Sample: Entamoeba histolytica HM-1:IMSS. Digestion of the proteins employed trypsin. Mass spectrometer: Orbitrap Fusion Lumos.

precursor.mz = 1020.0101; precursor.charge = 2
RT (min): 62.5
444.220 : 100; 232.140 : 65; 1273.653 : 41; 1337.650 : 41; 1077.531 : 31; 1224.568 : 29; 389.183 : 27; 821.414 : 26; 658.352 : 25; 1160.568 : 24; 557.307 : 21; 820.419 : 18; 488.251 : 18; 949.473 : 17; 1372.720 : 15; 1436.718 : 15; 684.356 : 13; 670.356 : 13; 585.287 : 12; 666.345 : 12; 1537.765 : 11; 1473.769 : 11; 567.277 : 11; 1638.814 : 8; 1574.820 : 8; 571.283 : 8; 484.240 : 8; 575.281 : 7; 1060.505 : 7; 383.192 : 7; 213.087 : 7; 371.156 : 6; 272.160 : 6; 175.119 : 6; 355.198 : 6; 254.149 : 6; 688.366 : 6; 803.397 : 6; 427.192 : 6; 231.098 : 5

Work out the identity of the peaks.
444.220 is y(4) | 232.140 is y(2) | 1273.653 is y(11)-CH4SO | 1337.650 is y(11) | 1077.531 is y(9) | 1224.568 is y(10) | 389.183 is LM[Oxidation]Q internal | 821.414 is y(7) | 658.352 is y(6) | 1160.568 is y(10)-CH4SO | 557.307 is y(5) | 488.251 is VLM[Oxidation]Q internal | 949.473 is y(8) | 1372.720 is y(12)-CH4SO | 1436.718 is y(12) | 684.356 is b(7)-H2O | 585.287 is b(6)-H2O | 1537.765 is y(13) | 1473.769 is y(13)-CH4SO | 1638.814 is y(14) | 1574.820 is y(14)-CH4SO | 484.240 is b(5)-H2O | 1060.505 is y(9)-NH3 | 383.192 is b(4)-H2O | 213.087 is PD internal | 272.160 is b(3) | 175.119 is y(1) | 254.149 is b(3)-H2O | 803.397 is y(7)-H2O | 427.192 is y(4)-NH3 | 231.098 is TE internal

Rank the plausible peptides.
LGTETTVLM[Oxidation]QQYTLPDGR
Reliability: confident, 99%
Close rivals: none in contention

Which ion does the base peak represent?
For m/z 444.220, the assignment is y(4): the last 4 residues (PDGR), charge 1+.